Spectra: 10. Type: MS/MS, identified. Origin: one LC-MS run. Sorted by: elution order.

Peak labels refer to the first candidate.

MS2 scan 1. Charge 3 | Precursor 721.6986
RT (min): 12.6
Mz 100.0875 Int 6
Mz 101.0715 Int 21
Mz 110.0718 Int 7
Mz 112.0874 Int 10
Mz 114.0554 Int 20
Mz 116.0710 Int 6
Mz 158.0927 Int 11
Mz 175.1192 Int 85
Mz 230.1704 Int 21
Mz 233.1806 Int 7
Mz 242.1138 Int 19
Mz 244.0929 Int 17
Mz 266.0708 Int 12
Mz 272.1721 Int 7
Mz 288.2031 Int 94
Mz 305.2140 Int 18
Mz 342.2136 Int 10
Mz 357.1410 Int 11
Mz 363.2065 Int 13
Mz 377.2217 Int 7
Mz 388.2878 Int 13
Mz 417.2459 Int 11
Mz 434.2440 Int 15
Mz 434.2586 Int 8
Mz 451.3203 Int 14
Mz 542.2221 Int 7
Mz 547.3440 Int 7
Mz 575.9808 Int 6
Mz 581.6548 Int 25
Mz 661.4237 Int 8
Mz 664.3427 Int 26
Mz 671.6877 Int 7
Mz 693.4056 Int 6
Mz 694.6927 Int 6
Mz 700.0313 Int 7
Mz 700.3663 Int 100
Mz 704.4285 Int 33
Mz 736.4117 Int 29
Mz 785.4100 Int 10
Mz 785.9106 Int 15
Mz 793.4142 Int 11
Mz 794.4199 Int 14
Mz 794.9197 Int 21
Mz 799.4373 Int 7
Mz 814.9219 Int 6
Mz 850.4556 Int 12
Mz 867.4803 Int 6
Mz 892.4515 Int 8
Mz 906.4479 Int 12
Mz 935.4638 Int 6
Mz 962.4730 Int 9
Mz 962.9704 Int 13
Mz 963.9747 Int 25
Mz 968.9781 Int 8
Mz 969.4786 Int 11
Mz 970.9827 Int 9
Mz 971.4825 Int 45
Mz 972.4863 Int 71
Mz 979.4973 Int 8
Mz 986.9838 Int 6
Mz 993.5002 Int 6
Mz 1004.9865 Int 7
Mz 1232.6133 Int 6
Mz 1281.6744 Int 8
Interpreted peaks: imm. Q 101.0715, imm. R-NH3 112.0874, b1 114.0554, y1-NH3 158.0927, y1 175.1192, b2 242.1138, y2 288.2031, whole tag 305.2140, b3 357.1410, y3 417.2459, b5 542.2221, p-CH4SO+++ 700.3663, y7-CH4SO 867.4803, b8 1232.6133
Candidates, best first:
#1 [Acetyl]-AQDQGEK[TMTpro]ENPM[Oxidation]RELR, high
Calculated monoisotopic mass: 2162.0711 Da; Bond coverage: 8 of 14; Organism: Mus musculus; Observed mass: 2162.074 Da

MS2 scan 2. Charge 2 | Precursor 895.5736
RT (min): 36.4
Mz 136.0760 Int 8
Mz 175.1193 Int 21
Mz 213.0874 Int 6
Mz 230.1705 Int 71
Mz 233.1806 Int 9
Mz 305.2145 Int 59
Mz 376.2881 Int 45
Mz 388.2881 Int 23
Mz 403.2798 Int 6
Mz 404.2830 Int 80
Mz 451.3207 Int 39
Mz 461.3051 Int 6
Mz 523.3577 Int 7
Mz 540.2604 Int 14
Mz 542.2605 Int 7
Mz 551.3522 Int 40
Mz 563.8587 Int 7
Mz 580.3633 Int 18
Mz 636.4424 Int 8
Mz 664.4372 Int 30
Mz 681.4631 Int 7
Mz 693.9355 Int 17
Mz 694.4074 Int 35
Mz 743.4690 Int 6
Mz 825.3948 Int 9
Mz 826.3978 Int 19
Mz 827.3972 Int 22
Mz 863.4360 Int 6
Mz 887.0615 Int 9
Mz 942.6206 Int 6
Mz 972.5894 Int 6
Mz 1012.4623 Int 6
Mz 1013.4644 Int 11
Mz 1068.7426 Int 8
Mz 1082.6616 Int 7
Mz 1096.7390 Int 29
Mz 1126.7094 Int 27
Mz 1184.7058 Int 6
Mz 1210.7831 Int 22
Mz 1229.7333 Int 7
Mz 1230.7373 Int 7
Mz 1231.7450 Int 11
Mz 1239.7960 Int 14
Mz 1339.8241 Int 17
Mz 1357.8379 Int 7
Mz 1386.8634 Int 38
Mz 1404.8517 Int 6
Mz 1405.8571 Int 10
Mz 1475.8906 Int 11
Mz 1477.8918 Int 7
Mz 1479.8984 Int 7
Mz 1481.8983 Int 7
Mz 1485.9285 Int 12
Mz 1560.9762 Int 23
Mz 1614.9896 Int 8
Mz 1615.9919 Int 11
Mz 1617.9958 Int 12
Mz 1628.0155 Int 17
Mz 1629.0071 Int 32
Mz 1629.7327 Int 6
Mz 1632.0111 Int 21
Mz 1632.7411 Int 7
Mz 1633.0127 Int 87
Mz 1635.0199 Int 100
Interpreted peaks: whole tag 305.2145, a1 376.2881, b1 404.2830, y1 451.3207, a2 523.3577, b2 551.3522, y4++ 563.8587, y2 580.3633, a3 636.4424, b3 664.4372, y6++ 693.9355, y3 694.4074, p-NH3++ 887.0615, a4 1068.7426, b4 1096.7390, y4 1126.7094, b5 1210.7831, y5 1239.7960, b6 1339.8241, y6 1386.8634
Candidates, best first:
#1 [TMTpro]-VFLK[TMTpro]NEK[TMTpro], high
Calculated monoisotopic mass: 1789.1283 Da; Bond coverage: 6 of 6; Organism: Mus musculus; Observed mass: 1789.133 Da

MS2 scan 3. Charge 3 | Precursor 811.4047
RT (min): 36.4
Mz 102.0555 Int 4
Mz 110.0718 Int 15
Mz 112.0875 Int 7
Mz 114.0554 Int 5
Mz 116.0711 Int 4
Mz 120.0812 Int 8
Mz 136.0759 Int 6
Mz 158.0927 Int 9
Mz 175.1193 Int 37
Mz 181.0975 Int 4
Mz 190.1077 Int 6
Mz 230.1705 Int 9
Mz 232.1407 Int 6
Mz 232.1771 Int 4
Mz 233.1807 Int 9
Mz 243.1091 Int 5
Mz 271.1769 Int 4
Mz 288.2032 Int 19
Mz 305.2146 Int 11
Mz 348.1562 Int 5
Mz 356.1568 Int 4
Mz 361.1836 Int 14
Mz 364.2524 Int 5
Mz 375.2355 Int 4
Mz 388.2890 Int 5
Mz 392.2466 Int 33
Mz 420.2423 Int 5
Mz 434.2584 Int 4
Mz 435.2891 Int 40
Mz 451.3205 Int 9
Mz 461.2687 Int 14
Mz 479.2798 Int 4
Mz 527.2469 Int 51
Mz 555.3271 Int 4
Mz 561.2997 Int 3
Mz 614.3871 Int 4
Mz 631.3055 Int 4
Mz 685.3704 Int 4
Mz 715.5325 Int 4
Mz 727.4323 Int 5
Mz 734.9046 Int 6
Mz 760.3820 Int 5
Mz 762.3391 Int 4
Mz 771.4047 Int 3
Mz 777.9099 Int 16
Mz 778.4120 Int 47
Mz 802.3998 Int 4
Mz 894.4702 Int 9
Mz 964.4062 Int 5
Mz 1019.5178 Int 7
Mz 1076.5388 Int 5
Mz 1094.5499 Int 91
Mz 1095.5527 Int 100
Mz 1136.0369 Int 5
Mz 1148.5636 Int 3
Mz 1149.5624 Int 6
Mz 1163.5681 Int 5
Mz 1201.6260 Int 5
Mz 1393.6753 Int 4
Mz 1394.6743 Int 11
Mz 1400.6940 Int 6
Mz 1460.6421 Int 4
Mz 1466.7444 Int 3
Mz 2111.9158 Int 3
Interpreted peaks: imm. E 102.0555, imm. R-NH3 112.0875, y1-NH3 158.0927, y1 175.1193, y3++ 181.0975, y2 232.1407, whole tag 305.2146, y3 361.1836, b4++ 555.3271, b6++ 685.3704, b7++ 734.9046, y8 964.4062
Candidates, best first:
#1 [TMTpro]-K[TMTpro]NEEMEVMEVEDEGR, fairly high
Calculated monoisotopic mass: 2431.1856 Da; Bond coverage: 6 of 14; Organism: Mus musculus; Observed mass: 2431.192 Da

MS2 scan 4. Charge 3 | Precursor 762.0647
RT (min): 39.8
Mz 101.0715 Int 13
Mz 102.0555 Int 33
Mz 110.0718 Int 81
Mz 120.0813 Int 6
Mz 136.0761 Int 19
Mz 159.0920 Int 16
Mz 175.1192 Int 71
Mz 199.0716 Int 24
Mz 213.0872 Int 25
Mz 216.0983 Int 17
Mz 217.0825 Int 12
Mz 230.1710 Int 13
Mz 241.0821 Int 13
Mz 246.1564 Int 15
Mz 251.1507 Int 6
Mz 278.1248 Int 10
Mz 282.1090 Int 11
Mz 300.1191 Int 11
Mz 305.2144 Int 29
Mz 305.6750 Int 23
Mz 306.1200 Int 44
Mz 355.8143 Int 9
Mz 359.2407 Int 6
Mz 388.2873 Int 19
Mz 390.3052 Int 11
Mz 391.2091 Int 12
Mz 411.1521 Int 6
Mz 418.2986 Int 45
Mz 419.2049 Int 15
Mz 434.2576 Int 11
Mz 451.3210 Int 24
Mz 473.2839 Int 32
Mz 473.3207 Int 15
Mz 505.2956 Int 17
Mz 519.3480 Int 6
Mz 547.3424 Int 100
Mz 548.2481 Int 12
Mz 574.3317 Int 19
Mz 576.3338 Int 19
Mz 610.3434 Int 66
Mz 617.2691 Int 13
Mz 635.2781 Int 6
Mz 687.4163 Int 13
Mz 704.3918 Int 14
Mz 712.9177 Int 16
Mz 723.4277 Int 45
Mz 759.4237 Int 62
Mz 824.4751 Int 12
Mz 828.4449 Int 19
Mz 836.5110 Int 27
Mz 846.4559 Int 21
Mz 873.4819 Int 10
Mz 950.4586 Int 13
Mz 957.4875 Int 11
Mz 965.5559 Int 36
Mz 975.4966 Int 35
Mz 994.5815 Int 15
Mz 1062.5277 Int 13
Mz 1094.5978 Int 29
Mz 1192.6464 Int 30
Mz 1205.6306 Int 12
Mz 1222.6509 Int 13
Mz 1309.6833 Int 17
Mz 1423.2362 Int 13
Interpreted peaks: imm. Q 101.0715, imm. E 102.0555, imm. H 110.0718, y1 175.1192, internal SE-H2O 199.0716, internal PD 213.0872, internal SQ 216.0983, internal SE 217.0825, y2 246.1564, internal IH 251.1507, internal PDS-H2O 282.1090, internal PDS 300.1191, whole tag 305.2144, y5++ 305.6750, y3 359.2407, a1 390.3052, b1 418.2986, y4 473.2839, a2 519.3480, b2 547.3424, y5 610.3434, y6 723.4277, b4 759.4237, b5-H2O 828.4449, y7 836.5110, b5 846.4559, b6-H2O 957.4875, y8 965.5559, b6 975.4966, b7 1062.5277, y9 1094.5978, y10-NH3 1205.6306, y10 1222.6509, y11 1309.6833
Candidates, best first:
#1 [TMTpro]-IEPDSESQEEIIHNIAR, high
Calculated monoisotopic mass: 2283.1667 Da; Bond coverage: 15 of 16; Organism: Mus musculus; Observed mass: 2283.172 Da

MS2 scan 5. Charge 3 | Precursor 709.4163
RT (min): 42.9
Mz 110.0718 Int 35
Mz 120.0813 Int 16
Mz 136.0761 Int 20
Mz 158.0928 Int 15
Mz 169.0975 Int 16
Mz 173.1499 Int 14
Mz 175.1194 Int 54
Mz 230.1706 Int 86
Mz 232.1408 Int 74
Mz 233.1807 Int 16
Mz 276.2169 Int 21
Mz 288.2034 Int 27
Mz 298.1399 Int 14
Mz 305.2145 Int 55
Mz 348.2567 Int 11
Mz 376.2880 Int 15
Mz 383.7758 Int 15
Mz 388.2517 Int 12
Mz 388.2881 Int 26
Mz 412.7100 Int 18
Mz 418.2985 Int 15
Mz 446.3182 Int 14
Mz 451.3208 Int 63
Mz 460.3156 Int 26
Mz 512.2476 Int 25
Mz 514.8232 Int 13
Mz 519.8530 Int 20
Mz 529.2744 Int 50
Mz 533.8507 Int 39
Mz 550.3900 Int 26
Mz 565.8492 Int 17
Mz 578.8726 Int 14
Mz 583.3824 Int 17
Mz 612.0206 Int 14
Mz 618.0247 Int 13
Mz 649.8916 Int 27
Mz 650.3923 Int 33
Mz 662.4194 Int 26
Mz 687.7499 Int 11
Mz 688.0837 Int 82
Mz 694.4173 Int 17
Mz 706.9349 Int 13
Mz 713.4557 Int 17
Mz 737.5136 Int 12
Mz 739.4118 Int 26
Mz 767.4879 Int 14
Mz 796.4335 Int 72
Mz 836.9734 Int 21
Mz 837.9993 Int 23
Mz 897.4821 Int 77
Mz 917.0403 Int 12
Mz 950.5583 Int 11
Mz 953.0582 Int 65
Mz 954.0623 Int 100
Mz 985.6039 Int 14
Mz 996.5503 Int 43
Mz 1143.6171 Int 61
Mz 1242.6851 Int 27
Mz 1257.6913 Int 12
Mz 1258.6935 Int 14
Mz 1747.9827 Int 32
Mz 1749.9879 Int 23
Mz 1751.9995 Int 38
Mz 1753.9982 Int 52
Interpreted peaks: imm. F 120.0813, y1-NH3 158.0928, y1 175.1194, y2 232.1408, internal PAE 298.1399, whole tag 305.2145, y5-NH3 512.2476, y5 529.2744, b4++ 565.8492, p-CH4SO+++ 688.0837, b7++ 694.4173, y7 739.4118, y8 796.4335, y13++ 837.9993, y9 897.4821, y10 996.5503, y11 1143.6171, y12 1242.6851
Candidates, best first:
#1 [TMTpro]-M[Oxidation]K[TMTpro]VFVTGPLPAEGR, high
Calculated monoisotopic mass: 2125.2215 Da; Bond coverage: 10 of 13; Organism: Mus musculus; Observed mass: 2125.227 Da

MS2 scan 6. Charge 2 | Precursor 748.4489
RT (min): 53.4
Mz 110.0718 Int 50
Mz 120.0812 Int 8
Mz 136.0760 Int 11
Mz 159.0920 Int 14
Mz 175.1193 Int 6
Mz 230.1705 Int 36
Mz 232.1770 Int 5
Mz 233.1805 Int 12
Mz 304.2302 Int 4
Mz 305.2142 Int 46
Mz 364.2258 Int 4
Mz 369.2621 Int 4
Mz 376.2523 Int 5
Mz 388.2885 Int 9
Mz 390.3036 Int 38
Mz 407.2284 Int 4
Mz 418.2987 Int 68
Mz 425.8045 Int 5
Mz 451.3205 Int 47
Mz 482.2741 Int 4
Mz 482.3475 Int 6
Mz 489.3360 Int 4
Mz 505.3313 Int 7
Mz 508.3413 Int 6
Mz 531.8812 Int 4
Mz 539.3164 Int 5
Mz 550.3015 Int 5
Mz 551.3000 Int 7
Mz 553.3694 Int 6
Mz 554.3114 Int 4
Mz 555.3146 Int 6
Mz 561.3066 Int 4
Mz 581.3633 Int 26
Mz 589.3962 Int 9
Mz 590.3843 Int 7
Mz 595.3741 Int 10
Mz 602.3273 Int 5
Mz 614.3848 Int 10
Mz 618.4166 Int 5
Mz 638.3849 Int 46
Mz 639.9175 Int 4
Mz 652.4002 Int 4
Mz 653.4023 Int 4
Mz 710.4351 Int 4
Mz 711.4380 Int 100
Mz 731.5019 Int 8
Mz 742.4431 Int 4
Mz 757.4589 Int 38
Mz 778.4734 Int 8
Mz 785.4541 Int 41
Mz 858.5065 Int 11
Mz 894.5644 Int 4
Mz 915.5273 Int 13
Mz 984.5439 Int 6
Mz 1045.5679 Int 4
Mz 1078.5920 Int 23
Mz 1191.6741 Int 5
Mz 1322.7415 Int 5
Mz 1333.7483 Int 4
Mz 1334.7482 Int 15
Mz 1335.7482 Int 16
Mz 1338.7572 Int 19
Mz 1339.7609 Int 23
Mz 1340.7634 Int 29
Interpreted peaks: imm. F 120.0812, imm. Y 136.0760, whole tag 305.2142, a1 390.3036, b1 418.2987, y1 451.3205, a2 553.3694, b2 581.3633, y2 614.3848, b3 638.3849, y3 711.4380, a4 757.4589, b4 785.4541, y4 858.5065, y5 915.5273, b6 1045.5679, y6 1078.5920
Candidates, best first:
#1 [TMTpro]-LYGFPYK[TMTpro], high
Calculated monoisotopic mass: 1494.8732 Da; Bond coverage: 6 of 6; Organism: Mus musculus; Observed mass: 1494.883 Da

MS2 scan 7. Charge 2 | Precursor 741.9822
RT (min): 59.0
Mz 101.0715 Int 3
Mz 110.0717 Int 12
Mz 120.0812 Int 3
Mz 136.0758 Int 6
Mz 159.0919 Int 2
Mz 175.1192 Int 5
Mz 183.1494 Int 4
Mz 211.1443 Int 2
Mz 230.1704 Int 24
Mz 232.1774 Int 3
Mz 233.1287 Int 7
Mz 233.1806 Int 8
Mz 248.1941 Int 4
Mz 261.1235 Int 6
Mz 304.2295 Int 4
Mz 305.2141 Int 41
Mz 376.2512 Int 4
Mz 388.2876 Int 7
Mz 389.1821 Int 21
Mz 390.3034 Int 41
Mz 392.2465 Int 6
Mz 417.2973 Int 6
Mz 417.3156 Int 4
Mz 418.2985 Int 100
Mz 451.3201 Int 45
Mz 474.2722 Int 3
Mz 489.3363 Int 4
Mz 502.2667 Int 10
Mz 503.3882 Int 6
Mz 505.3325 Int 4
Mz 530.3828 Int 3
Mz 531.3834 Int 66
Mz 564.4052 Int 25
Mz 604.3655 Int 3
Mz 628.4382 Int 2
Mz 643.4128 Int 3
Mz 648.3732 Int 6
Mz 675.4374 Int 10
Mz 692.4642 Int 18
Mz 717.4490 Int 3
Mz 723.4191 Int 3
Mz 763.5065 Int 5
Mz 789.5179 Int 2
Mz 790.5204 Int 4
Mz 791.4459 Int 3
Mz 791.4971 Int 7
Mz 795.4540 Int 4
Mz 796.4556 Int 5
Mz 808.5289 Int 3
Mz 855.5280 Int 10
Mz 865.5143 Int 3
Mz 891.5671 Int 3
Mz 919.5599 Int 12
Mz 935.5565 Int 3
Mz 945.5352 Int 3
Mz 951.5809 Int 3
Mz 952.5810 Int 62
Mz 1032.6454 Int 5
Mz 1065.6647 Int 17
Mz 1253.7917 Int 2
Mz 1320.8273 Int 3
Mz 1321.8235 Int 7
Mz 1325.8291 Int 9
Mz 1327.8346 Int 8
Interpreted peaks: imm. Q 101.0715, imm. Y 136.0758, internal LP-CO 183.1494, internal LP 211.1443, internal PY-CO 233.1287, internal PY 261.1235, whole tag 305.2141, internal PYQ 389.1821, a1 390.3034, b1 418.2985, y1 451.3201, internal LPYQ 502.2667, a2 503.3882, b2 531.3834, y2 564.4052, b3 628.4382, y3-NH3 675.4374, y3 692.4642, a4 763.5065, b4 791.4971, y4 855.5280, a5 891.5671, b5 919.5599, y5-NH3 935.5565, y5 952.5810, b6 1032.6454, y6 1065.6647
Candidates, best first:
#1 [TMTpro]-ILPYQLK[TMTpro], high
Calculated monoisotopic mass: 1481.9467 Da; Bond coverage: 6 of 6; Organism: Mus musculus; Observed mass: 1481.950 Da

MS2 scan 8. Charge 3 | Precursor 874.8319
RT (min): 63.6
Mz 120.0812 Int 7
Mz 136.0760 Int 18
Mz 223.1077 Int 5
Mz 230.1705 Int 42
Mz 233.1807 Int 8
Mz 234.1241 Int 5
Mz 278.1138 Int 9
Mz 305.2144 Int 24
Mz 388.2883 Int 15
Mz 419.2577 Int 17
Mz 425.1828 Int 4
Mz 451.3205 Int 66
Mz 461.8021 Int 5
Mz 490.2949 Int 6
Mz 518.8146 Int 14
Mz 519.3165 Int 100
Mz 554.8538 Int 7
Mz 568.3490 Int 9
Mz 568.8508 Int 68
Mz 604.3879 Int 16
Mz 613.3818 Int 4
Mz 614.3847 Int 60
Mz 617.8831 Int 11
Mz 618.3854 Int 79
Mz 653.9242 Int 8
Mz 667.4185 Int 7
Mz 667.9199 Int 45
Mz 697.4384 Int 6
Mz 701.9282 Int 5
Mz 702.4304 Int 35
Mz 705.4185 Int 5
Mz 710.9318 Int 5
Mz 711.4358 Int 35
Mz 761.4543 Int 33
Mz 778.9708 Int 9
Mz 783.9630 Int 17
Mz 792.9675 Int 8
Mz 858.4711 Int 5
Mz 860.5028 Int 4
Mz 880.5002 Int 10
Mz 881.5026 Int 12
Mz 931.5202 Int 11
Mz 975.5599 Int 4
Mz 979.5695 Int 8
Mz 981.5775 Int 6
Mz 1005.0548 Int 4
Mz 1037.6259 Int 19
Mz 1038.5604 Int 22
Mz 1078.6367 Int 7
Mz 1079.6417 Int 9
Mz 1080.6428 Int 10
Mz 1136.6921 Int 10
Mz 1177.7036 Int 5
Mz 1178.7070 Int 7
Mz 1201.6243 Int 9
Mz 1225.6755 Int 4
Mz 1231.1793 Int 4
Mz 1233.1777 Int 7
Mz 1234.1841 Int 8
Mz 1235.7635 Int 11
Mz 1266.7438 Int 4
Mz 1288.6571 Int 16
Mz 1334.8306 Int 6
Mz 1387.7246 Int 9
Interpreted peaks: imm. F 120.0812, imm. Y 136.0760, internal YN 278.1138, whole tag 305.2144, b1 419.2577, internal YNF 425.1828, y1 451.3205, b3++ 461.8021, b2 490.2949, b4++ 519.3165, b5++ 568.8508, y2 614.3847, b6++ 618.3854, b7++ 667.9199, b8-H2O++ 702.4304, b8++ 711.4358, y3 761.4543, b9-H2O++ 783.9630, b9++ 792.9675, y4-NH3 858.4711, b11++ 931.5202, b12++ 1005.0548, b4 1037.6259, y5 1038.5604, b5 1136.6921, y6 1201.6243, b6 1235.7635, y7 1288.6571, b7 1334.8306, y8 1387.7246
Candidates, best first:
#1 [TMTpro]-NAK[TMTpro]DVVVSYYNFYK[TMTpro], high
Calculated monoisotopic mass: 2621.4675 Da; Bond coverage: 12 of 13; Observed mass: 2621.474 Da

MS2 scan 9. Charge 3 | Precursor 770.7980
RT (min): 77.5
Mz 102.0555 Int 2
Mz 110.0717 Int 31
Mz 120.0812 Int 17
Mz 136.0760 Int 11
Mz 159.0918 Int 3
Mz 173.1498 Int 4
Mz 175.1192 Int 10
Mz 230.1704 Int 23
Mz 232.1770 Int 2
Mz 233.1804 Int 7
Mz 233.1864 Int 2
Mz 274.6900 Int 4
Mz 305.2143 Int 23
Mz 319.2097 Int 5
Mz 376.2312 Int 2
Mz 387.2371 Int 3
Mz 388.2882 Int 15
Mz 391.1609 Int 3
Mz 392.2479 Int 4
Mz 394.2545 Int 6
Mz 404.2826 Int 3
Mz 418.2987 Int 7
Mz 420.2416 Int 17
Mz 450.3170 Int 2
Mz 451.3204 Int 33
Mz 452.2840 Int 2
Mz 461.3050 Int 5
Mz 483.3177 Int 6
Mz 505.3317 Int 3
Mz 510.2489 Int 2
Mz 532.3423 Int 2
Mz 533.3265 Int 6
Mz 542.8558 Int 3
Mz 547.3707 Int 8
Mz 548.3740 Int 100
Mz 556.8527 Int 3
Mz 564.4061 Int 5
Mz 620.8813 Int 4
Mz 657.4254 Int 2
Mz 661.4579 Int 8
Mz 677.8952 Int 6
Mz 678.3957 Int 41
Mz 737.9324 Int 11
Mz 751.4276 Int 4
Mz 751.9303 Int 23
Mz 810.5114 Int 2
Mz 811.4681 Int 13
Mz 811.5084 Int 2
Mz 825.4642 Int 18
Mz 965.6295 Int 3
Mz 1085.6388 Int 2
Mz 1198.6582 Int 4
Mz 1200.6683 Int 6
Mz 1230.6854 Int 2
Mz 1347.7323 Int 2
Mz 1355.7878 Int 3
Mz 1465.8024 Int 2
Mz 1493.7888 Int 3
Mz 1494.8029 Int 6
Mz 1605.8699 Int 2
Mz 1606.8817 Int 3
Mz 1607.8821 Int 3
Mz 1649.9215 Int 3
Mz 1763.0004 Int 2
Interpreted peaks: imm. F 120.0812, y2++ 274.6900, whole tag 305.2143, internal FQD 391.1609, a1 392.2479, b1 420.2416, y1 451.3204, b3++ 483.3177, a2 505.3317, b2 533.3265, y2 548.3740, b4++ 556.8527, b5++ 620.8813, y3 661.4579, b6++ 678.3957, b7++ 751.9303, b8++ 825.4642, b3 965.6295, b6 1355.7878, b8 1649.9215, b9 1763.0004
Candidates, best first:
#1 [TMTpro]-DIK[TMTpro]FQDFFIPK[TMTpro], high
Calculated monoisotopic mass: 2309.3605 Da; Bond coverage: 10 of 10; Organism: Mus musculus; Observed mass: 2309.372 Da

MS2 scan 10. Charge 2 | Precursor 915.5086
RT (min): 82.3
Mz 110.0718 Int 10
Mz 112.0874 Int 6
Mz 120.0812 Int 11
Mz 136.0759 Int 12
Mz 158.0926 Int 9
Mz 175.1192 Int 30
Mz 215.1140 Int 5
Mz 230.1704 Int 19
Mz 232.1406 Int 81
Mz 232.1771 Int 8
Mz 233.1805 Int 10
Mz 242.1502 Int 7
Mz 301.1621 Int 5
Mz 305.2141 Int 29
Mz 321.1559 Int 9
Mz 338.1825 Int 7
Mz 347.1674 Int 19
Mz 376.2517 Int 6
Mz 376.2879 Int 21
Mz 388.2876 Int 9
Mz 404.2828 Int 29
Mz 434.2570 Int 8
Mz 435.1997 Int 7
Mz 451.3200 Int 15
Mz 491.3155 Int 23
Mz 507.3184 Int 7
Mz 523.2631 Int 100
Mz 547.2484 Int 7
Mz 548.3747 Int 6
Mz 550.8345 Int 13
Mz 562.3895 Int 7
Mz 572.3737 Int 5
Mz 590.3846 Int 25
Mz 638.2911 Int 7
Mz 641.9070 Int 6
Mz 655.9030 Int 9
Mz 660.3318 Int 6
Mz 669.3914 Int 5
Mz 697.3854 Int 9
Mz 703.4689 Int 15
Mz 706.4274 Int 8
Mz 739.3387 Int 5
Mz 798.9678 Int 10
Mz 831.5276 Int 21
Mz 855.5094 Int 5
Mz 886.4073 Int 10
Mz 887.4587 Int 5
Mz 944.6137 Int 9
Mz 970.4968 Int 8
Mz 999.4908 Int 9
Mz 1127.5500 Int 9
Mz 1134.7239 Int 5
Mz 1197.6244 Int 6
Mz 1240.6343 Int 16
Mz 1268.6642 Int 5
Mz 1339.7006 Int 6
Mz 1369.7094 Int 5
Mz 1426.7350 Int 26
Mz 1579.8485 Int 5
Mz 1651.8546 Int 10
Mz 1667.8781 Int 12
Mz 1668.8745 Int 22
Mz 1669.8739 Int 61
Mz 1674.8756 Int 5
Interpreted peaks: imm. R-NH3 112.0874, imm. F 120.0812, imm. Y 136.0759, y1-NH3 158.0926, y1 175.1192, internal IQ 242.1502, whole tag 305.2141, y2-NH3 321.1559, y2 338.1825, a1 376.2879, b1 404.2828, y3-NH3 435.1997, b2 491.3155, y4 523.2631, a3 562.3895, b3-H2O 572.3737, b3 590.3846, y5 638.2911, b4 703.4689, y6 739.3387, b5 831.5276, y7 886.4073, b6 944.6137, y8 999.4908, y9 1127.5500, y10 1240.6343, y11 1339.7006, y12 1426.7350
Candidates, best first:
#1 [TMTpro]-VSVIQLFTDANYR, high
Calculated monoisotopic mass: 1829.0008 Da; Bond coverage: 11 of 12; Organism: Mus musculus; Observed mass: 1829.003 Da

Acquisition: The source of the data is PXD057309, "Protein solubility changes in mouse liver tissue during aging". Sample: Mus musculus. The study examines how protein solubility changes in mouse liver with age, profiling soluble and insoluble (insolubilome) protein fractions. Liver tissue fractions from mice of different ages were TMT 18-plex labelled, pooled and fractionated, so each run holds all conditions. Sample details: run type: fraction series; material: liver; fraction: 15. Protease for the digest: trypsin. Instrument: Orbitrap Exploris 480 (fragmentation by HCD).